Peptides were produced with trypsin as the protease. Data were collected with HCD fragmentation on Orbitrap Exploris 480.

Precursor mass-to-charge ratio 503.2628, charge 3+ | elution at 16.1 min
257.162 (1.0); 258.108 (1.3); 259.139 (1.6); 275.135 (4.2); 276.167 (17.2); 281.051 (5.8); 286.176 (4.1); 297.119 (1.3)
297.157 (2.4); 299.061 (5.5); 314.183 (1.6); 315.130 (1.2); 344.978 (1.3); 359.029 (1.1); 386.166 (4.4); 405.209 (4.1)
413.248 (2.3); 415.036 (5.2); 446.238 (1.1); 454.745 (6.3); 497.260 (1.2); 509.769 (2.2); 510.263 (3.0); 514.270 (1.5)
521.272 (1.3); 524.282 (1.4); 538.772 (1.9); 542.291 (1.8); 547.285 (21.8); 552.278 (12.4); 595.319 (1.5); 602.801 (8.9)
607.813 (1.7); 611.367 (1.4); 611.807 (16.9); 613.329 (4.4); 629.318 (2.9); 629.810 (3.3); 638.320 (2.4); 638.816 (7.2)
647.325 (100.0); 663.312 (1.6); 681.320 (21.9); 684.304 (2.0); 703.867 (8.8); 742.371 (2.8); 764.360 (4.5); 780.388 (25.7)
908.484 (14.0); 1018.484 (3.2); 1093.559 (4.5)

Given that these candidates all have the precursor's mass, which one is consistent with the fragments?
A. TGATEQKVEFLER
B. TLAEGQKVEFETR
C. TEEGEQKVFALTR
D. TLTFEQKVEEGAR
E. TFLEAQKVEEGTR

B
The number of matched b and y ions is 1 for A, 13 for B, 2 for C, 2 for D and 2 for E.

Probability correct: 99%
Peak assignments:
int QK: 257.162
int AEG: 258.108
y2-NH3: 259.139
y2: 276.167
b3: 286.176
int EGQ-H2O: 297.119
int GQK: 314.183
int EGQ: 315.130
int AEGQ: 386.166
y3: 405.209
int GQKV: 413.248
y7++: 454.745
parent-H2O+++: 497.260
y8-H2O++: 509.769
y8-NH3++: 510.263
y9-NH3++: 538.772
y9++: 547.285
y4: 552.278
y10-H2O++: 602.801
y10++: 611.807
y11-H2O++: 638.320
y11-NH3++: 638.816
y11++: 647.325
y5-H2O: 663.312
y5: 681.320
y12++: 703.867
y6: 780.388
y7: 908.484
y9: 1093.559